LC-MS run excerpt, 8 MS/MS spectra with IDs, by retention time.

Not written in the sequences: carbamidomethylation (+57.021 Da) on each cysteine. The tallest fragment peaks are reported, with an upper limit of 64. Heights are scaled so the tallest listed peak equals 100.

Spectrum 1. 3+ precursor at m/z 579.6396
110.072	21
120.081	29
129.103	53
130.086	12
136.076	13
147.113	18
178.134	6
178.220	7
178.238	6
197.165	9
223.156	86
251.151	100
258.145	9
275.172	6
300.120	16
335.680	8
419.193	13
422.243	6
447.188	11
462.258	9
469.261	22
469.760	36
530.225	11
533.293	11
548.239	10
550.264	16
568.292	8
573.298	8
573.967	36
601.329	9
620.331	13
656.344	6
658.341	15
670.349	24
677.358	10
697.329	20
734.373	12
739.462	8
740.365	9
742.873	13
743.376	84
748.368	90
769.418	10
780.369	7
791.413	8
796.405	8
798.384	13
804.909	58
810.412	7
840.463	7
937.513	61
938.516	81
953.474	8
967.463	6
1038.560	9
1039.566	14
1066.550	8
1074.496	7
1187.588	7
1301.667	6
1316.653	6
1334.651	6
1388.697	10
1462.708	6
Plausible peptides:
- KIVYREYEAYFQK 99%
Explained peaks:
110.072	21	?
120.081	29	immonium F
129.103	53	y1-H2O
130.086	12	y1-NH3
136.076	13	immonium Y
147.113	18	y1
178.134	6	?
178.220	7	?
178.238	6	?
197.165	9	?
223.156	86	?
251.151	100	?
258.145	9	y2-NH3
275.172	6	y2
300.120	16	?
335.680	8	?
419.193	13	?
422.243	6	y3
447.188	11	?
462.258	9	?
469.261	22	?
469.760	36	?
530.225	11	?
533.293	11	?
548.239	10	?
550.264	16	?
568.292	8	b9-NH3++
573.298	8	?
573.967	36	precursor-NH3+++
601.329	9	?
620.331	13	?
656.344	6	y5
658.341	15	b10++
670.349	24	?
677.358	10	?
697.329	20	?
734.373	12	?
739.462	8	?
740.365	9	?
742.873	13	?
743.376	84	?
748.368	90	y11++
769.418	10	?
780.369	7	?
791.413	8	?
796.405	8	?
798.384	13	?
804.909	58	y12++
810.412	7	?
840.463	7	?
937.513	61	?
938.516	81	?
953.474	8	?
967.463	6	?
1038.560	9	?
1039.566	14	?
1066.550	8	?
1074.496	7	?
1187.588	7	?
1301.667	6	?
1316.653	6	?
1334.651	6	?
1388.697	10	?
1462.708	6	?

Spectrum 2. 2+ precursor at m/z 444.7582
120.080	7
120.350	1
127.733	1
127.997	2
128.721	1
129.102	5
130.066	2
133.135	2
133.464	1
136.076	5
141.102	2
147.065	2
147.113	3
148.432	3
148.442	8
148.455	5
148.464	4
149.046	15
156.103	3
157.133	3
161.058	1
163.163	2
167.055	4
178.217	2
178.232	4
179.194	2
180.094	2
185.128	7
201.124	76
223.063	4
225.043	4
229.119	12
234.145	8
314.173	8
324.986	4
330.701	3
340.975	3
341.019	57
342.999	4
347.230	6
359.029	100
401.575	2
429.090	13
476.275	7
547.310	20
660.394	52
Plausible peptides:
- DILAELSK 99%
Explained peaks:
120.080	7	?
120.350	1	?
127.733	1	?
127.997	2	?
128.721	1	?
129.102	5	y1-H2O
130.066	2	?
133.135	2	?
133.464	1	?
136.076	5	?
141.102	2	?
147.065	2	?
147.113	3	y1
148.432	3	?
148.442	8	?
148.455	5	?
148.464	4	?
149.046	15	?
156.103	3	?
157.133	3	?
161.058	1	?
163.163	2	?
167.055	4	?
178.217	2	?
178.232	4	?
179.194	2	?
180.094	2	?
185.128	7	?
201.124	76	a2
223.063	4	?
225.043	4	?
229.119	12	b2
234.145	8	y2
314.173	8	internal LAE
324.986	4	?
330.701	3	y6++
340.975	3	?
341.019	57	?
342.999	4	?
347.230	6	y3
359.029	100	?
401.575	2	?
429.090	13	?
476.275	7	y4
547.310	20	y5
660.394	52	y6

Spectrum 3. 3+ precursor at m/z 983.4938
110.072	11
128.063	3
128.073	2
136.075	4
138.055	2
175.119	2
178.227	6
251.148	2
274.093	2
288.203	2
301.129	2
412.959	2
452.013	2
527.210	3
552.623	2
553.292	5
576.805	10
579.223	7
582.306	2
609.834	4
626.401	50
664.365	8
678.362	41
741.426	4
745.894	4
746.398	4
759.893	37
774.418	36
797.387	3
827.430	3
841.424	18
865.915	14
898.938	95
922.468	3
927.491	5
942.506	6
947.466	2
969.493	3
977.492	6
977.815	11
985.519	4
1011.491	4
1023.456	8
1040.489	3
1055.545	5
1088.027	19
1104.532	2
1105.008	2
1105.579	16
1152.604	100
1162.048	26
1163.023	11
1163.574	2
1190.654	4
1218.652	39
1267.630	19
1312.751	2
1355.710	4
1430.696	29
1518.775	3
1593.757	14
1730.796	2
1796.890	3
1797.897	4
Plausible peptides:
- FILREDPAYLHYYDPAGGEDPLGAIR 99%
Explained peaks:
110.072	11	immonium H
128.063	3	?
128.073	2	?
136.075	4	immonium Y
138.055	2	?
175.119	2	y1
178.227	6	?
251.148	2	?
274.093	2	?
288.203	2	y2
301.129	2	internal HY
412.959	2	?
452.013	2	?
527.210	3	internal PAGGED
552.623	2	?
553.292	5	b9++
576.805	10	y12++
579.223	7	internal HYYD
582.306	2	internal PAYLH
609.834	4	b10++
626.401	50	y6
664.365	8	?
678.362	41	b11++
741.426	4	y7
745.894	4	?
746.398	4	?
759.893	37	b12++
774.418	36	b6
797.387	3	y15++
827.430	3	?
841.424	18	b13++
865.915	14	y16++
898.938	95	b14++
922.468	3	?
927.491	5	y9
942.506	6	b8
947.466	2	b15++
969.493	3	?
977.492	6	precursor-H2O+++
977.815	11	precursor-NH3+++
985.519	4	?
1011.491	4	b17++
1023.456	8	?
1040.489	3	?
1055.545	5	y11
1088.027	19	y20++
1104.532	2	b19++
1105.008	2	?
1105.579	16	b9
1152.604	100	y12
1162.048	26	b20++
1163.023	11	?
1163.574	2	?
1190.654	4	a10
1218.652	39	b10
1267.630	19	y13
1312.751	2	?
1355.710	4	b11
1430.696	29	y14
1518.775	3	b12
1593.757	14	y15
1730.796	2	y16
1796.890	3	b14
1797.897	4	b14 13C

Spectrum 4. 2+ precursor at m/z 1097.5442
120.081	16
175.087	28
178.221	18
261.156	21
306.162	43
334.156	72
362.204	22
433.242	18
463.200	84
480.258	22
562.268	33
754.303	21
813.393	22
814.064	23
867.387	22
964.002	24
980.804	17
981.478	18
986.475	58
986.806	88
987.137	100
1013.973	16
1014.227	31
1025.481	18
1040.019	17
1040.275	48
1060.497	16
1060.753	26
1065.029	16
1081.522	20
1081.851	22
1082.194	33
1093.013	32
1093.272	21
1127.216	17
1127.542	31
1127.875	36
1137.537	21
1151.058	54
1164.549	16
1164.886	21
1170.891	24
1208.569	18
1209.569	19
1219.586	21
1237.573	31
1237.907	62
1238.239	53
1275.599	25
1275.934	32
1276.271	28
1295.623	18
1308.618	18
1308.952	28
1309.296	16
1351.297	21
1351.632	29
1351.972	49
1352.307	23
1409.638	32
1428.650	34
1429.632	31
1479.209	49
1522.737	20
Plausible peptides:
- NIITTEINSATDNPMVFASR 90%
Explained peaks:
120.081	16	immonium F
175.087	28	?
178.221	18	?
261.156	21	?
306.162	43	?
334.156	72	?
362.204	22	?
433.242	18	?
463.200	84	?
480.258	22	y4
562.268	33	?
754.303	21	?
813.393	22	?
814.064	23	?
867.387	22	?
964.002	24	?
980.804	17	?
981.478	18	?
986.475	58	?
986.806	88	?
987.137	100	?
1013.973	16	?
1014.227	31	?
1025.481	18	?
1040.019	17	?
1040.275	48	?
1060.497	16	?
1060.753	26	?
1065.029	16	?
1081.522	20	?
1081.851	22	?
1082.194	33	?
1093.013	32	?
1093.272	21	?
1127.216	17	?
1127.542	31	?
1127.875	36	?
1137.537	21	y10
1151.058	54	?
1164.549	16	?
1164.886	21	?
1170.891	24	?
1208.569	18	y11
1209.569	19	y11 13C
1219.586	21	?
1237.573	31	?
1237.907	62	?
1238.239	53	?
1275.599	25	?
1275.934	32	?
1276.271	28	?
1295.623	18	y12
1308.618	18	?
1308.952	28	?
1309.296	16	?
1351.297	21	?
1351.632	29	?
1351.972	49	?
1352.307	23	?
1409.638	32	y13
1428.650	34	?
1429.632	31	?
1479.209	49	?
1522.737	20	y14

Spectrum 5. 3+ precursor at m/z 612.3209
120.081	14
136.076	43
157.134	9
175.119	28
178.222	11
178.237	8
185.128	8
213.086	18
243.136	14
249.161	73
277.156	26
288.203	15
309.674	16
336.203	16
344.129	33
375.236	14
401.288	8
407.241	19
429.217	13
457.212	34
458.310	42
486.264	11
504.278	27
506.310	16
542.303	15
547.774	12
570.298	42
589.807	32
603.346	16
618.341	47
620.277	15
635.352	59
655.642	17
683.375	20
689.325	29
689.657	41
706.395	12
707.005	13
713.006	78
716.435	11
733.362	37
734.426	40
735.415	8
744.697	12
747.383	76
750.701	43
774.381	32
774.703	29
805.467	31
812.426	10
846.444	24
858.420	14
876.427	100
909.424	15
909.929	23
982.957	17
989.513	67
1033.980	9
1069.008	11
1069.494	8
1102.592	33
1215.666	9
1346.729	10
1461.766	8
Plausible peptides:
- YLPDMLLLEECGLLR 99%
Explained peaks:
120.081	14	?
136.076	43	immonium Y
157.134	9	?
175.119	28	y1
178.222	11	?
178.237	8	?
185.128	8	?
213.086	18	internal PD
243.136	14	internal LE
249.161	73	a2
277.156	26	b2
288.203	15	y2
309.674	16	y5++
336.203	16	?
344.129	33	internal PDM
375.236	14	?
401.288	8	y3
407.241	19	?
429.217	13	?
457.212	34	internal LPDM
458.310	42	y4
486.264	11	?
504.278	27	?
506.310	16	?
542.303	15	?
547.774	12	?
570.298	42	internal PDMLL
589.807	32	?
603.346	16	?
618.341	47	y5
620.277	15	b5
635.352	59	?
655.642	17	?
683.375	20	?
689.325	29	?
689.657	41	?
706.395	12	?
707.005	13	?
713.006	78	?
716.435	11	?
733.362	37	b6
734.426	40	?
735.415	8	?
744.697	12	?
747.383	76	y6
750.701	43	?
774.381	32	?
774.703	29	?
805.467	31	?
812.426	10	?
846.444	24	b7
858.420	14	y7-H2O
876.427	100	y7
909.424	15	?
909.929	23	?
982.957	17	?
989.513	67	y8
1033.980	9	?
1069.008	11	?
1069.494	8	?
1102.592	33	y9
1215.666	9	?
1346.729	10	y11
1461.766	8	?

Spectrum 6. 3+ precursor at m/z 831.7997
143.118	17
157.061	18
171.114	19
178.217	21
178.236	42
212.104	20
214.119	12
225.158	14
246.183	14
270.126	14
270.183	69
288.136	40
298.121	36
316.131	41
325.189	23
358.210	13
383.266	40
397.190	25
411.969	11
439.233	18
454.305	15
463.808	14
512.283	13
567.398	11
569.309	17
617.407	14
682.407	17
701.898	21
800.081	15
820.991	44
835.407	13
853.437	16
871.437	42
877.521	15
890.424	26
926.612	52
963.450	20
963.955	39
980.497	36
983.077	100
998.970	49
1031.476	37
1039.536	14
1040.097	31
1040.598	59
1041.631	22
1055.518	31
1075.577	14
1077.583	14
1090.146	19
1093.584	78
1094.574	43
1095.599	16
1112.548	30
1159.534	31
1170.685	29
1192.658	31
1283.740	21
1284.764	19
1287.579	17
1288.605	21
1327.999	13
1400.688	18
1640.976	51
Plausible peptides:
- EWVNPNLPFLLEDPVLSAIAKK 90%
Explained peaks:
143.118	17	?
157.061	18	?
171.114	19	?
178.217	21	?
178.236	42	?
212.104	20	?
214.119	12	?
225.158	14	?
246.183	14	?
270.126	14	?
270.183	69	?
288.136	40	a2
298.121	36	b2-H2O
316.131	41	b2
325.189	23	internal PNL
358.210	13	?
383.266	40	?
397.190	25	b3-H2O
411.969	11	?
439.233	18	internal NPNL
454.305	15	?
463.808	14	y9++
512.283	13	?
567.398	11	?
569.309	17	internal PNLPF
617.407	14	y6
682.407	17	?
701.898	21	?
800.081	15	?
820.991	44	y15++
835.407	13	b7-H2O
853.437	16	b7
871.437	42	?
877.521	15	y16++
890.424	26	?
926.612	52	y9
963.450	20	?
963.955	39	?
980.497	36	?
983.077	100	y18++
998.970	49	?
1031.476	37	?
1039.536	14	?
1040.097	31	y19++
1040.598	59	y19++ 13C
1041.631	22	y10
1055.518	31	?
1075.577	14	?
1077.583	14	?
1090.146	19	?
1093.584	78	?
1094.574	43	?
1095.599	16	?
1112.548	30	?
1159.534	31	?
1170.685	29	y11
1192.658	31	?
1283.740	21	y12
1284.764	19	?
1287.579	17	?
1288.605	21	?
1327.999	13	?
1400.688	18	?
1640.976	51	y15
Likely also present: GLVLIAFSQYLQQCPFDEHVK [z=3] - b2 171.114, y2 246.183, b3 270.183, b4 383.266, y4 512.283, y7 871.437, y9 1159.534, y10 1287.579

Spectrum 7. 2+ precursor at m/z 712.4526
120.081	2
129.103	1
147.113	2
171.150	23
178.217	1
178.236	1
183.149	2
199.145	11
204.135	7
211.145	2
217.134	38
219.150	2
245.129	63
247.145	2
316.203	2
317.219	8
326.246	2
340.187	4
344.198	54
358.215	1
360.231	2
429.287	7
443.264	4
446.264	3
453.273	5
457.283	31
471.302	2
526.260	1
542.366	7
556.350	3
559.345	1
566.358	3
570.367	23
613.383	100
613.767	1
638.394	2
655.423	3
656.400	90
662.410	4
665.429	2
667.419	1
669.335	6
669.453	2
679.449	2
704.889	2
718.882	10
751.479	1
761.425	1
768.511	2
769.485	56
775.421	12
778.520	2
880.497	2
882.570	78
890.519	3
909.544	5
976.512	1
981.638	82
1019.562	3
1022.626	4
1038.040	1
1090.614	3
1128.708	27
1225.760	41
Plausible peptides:
- VVPFVLLPLEIGK 99%
Explained peaks:
120.081	2	immonium F
129.103	1	y1-H2O
147.113	2	y1
171.150	23	a2
178.217	1	?
178.236	1	?
183.149	2	internal LP-CO
199.145	11	b2
204.135	7	y2
211.145	2	internal LP
217.134	38	internal PF-CO
219.150	2	internal FV-CO
245.129	63	internal PF
247.145	2	internal FV
316.203	2	?
317.219	8	y3
326.246	2	internal VLL
340.187	4	internal PLE
344.198	54	internal VPF
358.215	1	?
360.231	2	internal FVL
429.287	7	?
443.264	4	b4
446.264	3	y4
453.273	5	internal LPLE
457.283	31	internal PFVL
471.302	2	?
526.260	1	?
542.366	7	?
556.350	3	?
559.345	1	y5
566.358	3	?
570.367	23	internal PFVLL
613.383	100	y11++
613.767	1	?
638.394	2	y6-H2O
655.423	3	b6
656.400	90	y6
662.410	4	?
665.429	2	?
667.419	1	internal PFVLLP
669.335	6	?
669.453	2	?
679.449	2	?
704.889	2	?
718.882	10	?
751.479	1	y7-H2O
761.425	1	?
768.511	2	b7
769.485	56	y7
775.421	12	?
778.520	2	?
880.497	2	?
882.570	78	y8
890.519	3	?
909.544	5	?
976.512	1	?
981.638	82	y9
1019.562	3	?
1022.626	4	?
1038.040	1	?
1090.614	3	?
1128.708	27	y10
1225.760	41	y11

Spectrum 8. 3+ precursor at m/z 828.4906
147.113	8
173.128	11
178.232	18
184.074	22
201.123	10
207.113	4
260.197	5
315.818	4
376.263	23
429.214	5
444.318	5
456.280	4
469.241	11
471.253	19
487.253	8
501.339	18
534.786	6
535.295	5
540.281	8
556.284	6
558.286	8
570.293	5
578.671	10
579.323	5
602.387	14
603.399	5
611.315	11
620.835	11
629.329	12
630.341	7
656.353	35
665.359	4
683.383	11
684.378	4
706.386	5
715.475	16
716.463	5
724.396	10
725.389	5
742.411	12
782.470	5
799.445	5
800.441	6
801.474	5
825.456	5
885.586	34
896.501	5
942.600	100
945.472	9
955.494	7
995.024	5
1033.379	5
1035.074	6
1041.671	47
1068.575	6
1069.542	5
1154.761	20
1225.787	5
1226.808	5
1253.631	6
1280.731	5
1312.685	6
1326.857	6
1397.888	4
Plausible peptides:
- TVSQAAALGSSIATALVGGLITGAILK 99%
Explained peaks:
147.113	8	y1
173.128	11	a2
178.232	18	?
184.074	22	?
201.123	10	b2
207.113	4	?
260.197	5	y2
315.818	4	?
376.263	23	?
429.214	5	?
444.318	5	y4
456.280	4	?
469.241	11	b5-H2O
471.253	19	?
487.253	8	b5
501.339	18	y5
534.786	6	?
535.295	5	?
540.281	8	b6-H2O
556.284	6	?
558.286	8	b6
570.293	5	?
578.671	10	?
579.323	5	?
602.387	14	y6
603.399	5	?
611.315	11	b7-H2O
620.835	11	?
629.329	12	b7
630.341	7	?
656.353	35	?
665.359	4	?
683.383	11	?
684.378	4	?
706.386	5	?
715.475	16	y7
716.463	5	?
724.396	10	b8-H2O
725.389	5	b8-NH3
742.411	12	b8
782.470	5	?
799.445	5	b9
800.441	6	?
801.474	5	?
825.456	5	?
885.586	34	y9
896.501	5	?
942.600	100	y10
945.472	9	?
955.494	7	b11-H2O
995.024	5	?
1033.379	5	?
1035.074	6	?
1041.671	47	y11
1068.575	6	b12-H2O
1069.542	5	b12-NH3
1154.761	20	y12
1225.787	5	y13
1226.808	5	?
1253.631	6	?
1280.731	5	?
1312.685	6	b15-NH3
1326.857	6	y14
1397.888	4	y15

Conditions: Protease used: trypsin. Mass spectrometer: Orbitrap Fusion Lumos. Fragmentation method: HCD.